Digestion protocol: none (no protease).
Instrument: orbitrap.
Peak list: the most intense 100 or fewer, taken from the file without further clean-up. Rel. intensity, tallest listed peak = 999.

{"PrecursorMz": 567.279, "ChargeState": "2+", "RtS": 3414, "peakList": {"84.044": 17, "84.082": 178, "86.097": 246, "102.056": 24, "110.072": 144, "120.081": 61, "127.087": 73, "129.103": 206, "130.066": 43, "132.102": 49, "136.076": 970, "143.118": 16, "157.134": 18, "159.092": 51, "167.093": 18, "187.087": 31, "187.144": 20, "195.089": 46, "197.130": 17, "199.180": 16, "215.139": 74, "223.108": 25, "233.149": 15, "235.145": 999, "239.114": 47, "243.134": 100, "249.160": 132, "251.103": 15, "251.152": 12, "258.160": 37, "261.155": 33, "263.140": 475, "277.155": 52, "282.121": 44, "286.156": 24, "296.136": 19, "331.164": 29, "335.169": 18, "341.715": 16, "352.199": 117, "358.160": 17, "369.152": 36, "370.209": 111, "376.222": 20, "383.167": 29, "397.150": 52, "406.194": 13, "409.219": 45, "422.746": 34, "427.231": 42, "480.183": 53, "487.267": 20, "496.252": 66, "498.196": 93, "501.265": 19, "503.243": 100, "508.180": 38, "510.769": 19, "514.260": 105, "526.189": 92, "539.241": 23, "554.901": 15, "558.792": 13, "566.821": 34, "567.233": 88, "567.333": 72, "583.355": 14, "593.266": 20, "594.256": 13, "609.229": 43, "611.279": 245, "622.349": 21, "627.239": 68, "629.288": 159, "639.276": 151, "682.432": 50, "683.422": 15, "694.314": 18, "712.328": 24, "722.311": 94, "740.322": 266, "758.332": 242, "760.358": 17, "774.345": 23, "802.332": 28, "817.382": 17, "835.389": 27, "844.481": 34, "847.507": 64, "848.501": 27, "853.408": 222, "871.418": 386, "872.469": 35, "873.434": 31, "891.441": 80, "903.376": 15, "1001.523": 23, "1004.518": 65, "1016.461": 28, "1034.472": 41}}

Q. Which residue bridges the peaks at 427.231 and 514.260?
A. Difference 87.029, in line with serine (S) (residue mass 87.032).

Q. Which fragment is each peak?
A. y1 = 132.10; y2 = 233.15; y3 = 370.21; y4 = 427.23; y5 = 514.26; y6 = 629.29; y7 = 758.33; y8 = 871.42; y9 = 1034.47; b2 = 263.14; b3 = 376.22; y2-H2O = 215.14; y3-H2O = 352.20; y4-H2O = 409.22; y5-H2O = 496.25; y6-H2O = 611.28; y7-H2O = 740.32; y8-H2O = 853.41; y9-H2O = 1016.46; a2 = 235.15; int. GH-CO = 167.09; int. GH = 195.09; int. HT = 239.11; int. LE = 243.13; int. YL-CO = 249.16; int. YL = 277.16; int. SGH = 282.12; int. GHT = 296.14; int. LED = 358.16; int. SGHT = 383.17; int. DSGH = 397.15; int. YLE = 406.19; immonium E-H2O = 84.04; immonium L/I = 86.10; immonium E = 102.06; immonium H = 110.07; immonium Y = 136.08

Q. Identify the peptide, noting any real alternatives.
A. VYLEDSGHTL (99%)